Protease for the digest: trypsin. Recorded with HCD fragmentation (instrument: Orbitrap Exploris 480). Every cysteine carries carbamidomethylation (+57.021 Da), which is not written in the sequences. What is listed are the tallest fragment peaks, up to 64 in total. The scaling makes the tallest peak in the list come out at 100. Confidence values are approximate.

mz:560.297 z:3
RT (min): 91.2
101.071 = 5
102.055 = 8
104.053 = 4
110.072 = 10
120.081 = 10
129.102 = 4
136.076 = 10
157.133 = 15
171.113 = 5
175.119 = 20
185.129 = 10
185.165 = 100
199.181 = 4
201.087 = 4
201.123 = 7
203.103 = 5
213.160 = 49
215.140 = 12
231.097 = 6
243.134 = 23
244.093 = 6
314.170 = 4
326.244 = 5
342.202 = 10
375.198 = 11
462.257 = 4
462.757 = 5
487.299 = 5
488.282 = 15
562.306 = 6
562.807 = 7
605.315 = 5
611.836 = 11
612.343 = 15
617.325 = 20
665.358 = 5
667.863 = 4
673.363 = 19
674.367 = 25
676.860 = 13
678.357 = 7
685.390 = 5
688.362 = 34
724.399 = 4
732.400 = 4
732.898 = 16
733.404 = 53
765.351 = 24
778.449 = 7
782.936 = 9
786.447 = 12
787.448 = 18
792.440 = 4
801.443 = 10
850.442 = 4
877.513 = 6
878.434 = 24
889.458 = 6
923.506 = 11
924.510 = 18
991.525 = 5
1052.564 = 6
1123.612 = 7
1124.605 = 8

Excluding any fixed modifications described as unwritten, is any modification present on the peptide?
The answer is no.

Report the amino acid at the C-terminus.
Arginine, written R.

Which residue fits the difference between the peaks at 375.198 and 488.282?
Peak-to-peak difference 113.084; matches leucine or isoleucine (L/I), residue mass 113.084.

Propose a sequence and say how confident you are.
LGEHQAEILAELAER
Assignment confidence: firm, 99%
Other possibilities: none found

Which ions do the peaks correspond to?
y6 at 688.36 | b7 at 765.35 | b8 at 878.43 | y5 at 617.33 | y1 at 175.12 | y4 at 488.28 | y3 at 375.20 | y7 at 801.44 | immonium H at 110.07 | immonium E at 102.06 | immonium Q at 101.07 | b2 at 171.11 | b9 at 991.53 | internal-AEI at 314.17 | a8 at 850.44
Apparently also in the isolation window: LVLEVAQHLGENVVR (3+), giving b2 at 213.16 | b3 at 326.24 | y4 at 487.30 | y6 at 673.36 | y7 at 786.45 | y8 at 923.51